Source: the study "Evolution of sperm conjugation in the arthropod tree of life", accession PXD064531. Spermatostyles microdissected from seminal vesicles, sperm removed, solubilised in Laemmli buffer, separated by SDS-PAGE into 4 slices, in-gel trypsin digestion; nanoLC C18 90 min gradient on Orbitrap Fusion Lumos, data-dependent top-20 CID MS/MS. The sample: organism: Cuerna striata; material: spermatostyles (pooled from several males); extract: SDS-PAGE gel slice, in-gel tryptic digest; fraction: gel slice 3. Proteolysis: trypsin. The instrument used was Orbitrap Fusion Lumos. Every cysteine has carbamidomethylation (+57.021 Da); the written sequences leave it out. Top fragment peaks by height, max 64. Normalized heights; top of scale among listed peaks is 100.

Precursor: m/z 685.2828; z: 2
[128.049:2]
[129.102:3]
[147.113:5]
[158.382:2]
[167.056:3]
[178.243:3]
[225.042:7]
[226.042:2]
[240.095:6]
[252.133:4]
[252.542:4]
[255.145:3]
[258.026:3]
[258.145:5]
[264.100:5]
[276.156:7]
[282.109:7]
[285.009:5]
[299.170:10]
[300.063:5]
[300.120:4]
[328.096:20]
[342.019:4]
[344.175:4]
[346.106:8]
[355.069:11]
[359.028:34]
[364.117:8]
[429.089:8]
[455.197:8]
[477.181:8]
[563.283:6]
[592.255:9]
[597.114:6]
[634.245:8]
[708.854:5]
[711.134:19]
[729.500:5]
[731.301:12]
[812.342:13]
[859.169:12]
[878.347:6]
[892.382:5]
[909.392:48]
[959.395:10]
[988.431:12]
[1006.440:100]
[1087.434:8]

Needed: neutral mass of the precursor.
The value is 1368.551 Da, the product of (m/z − 1.00728) and 2.

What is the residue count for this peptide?
Its length is 12 residues.

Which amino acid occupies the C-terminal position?
Lysine, written K.

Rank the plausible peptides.
ESM(ox)PPGYSNDEK
Certainty: high

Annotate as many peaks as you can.
1006.440 = y9, 909.392 = y8, 812.342 = y7, 988.431 = y9-H2O, 592.255 = y5, 634.245 = internal-PGYSND, 455.197 = y8²⁺, 364.117 = b3, 346.106 = b3-H2O, 276.156 = y2, 147.113 = y1, 258.145 = y2-H2O, 300.120 = b3-CH4SO, 252.133 = internal-PPG, 129.102 = y1-H2O

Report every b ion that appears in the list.
b3.